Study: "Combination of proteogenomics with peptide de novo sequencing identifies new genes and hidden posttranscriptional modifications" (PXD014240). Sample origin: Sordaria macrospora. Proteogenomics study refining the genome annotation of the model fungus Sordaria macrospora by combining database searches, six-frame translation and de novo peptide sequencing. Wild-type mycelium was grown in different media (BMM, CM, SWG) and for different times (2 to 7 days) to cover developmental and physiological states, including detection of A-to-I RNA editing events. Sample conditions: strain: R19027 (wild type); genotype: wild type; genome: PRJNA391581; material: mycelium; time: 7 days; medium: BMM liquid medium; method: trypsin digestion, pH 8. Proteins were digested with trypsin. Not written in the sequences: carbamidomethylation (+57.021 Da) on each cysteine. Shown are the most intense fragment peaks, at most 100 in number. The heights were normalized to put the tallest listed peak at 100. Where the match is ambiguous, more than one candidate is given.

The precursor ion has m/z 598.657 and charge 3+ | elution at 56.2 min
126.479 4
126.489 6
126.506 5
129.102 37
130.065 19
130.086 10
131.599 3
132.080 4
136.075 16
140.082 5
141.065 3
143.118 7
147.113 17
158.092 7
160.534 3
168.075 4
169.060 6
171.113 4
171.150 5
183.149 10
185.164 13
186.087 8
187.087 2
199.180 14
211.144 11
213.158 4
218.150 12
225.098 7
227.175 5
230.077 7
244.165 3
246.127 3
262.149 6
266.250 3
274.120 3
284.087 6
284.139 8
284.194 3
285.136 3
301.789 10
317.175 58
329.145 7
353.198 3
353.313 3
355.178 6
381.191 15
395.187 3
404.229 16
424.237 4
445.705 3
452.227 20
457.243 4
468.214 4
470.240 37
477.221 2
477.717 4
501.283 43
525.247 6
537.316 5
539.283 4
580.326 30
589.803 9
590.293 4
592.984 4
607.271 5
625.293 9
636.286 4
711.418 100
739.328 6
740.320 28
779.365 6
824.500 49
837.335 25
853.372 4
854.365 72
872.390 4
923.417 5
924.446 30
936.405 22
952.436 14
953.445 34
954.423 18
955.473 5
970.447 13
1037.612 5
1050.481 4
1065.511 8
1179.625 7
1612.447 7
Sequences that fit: {"QGDGGKVDNVILPPWAK": 0.99}
Chemical formula: C81H128N22O24
Calculated monoisotopic mass: 1792.9472 Da
Share of listed intensity explained: 52%
Cleavages seen: 8 of 16
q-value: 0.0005
Source protein: Beige protein homolog 1 (SMACR_01350, A0A8S8ZYA7)
Location: 2180-2196
Species: Sordaria macrospora
Precursor neutral mass: 1792.949 Da
Residues the ladder does not order: Q1-G2, D3-D8, N9-V10, L12-P13
Peak labels:
- 129.102: y1-H2O+
- 130.086: y1-NH3+
- 147.113: y1+
- 158.092: a2+
- 168.075: b2-H2O+
- 169.060: b2-NH3+
- 183.149: internal LP-CO
- 185.164: internal VI-CO
- 186.087: b2+
- 199.180: internal IL-CO
- 211.144: internal LP
- 213.158: internal VI
- 218.150: y2+
- 227.175: internal IL
- 230.077: internal DN
- 284.087: b3-NH3+
- 284.139: internal PW
- 329.145: internal VDN
- 355.178: internal PWA
- 381.191: internal PPW
- 404.229: y3+
- 452.227: internal PPWA
- 457.243: internal KVDN
- 477.221: b10-NH3++
- 501.283: y4+
- 592.984: prec-NH3+++
- 625.293: b7-NH3+
- 711.418: y6+
- 740.320: b8-NH3+
- 824.500: y7+
- 853.372: b9-H2O+
- 854.365: b9-NH3+
- 1037.612: y9+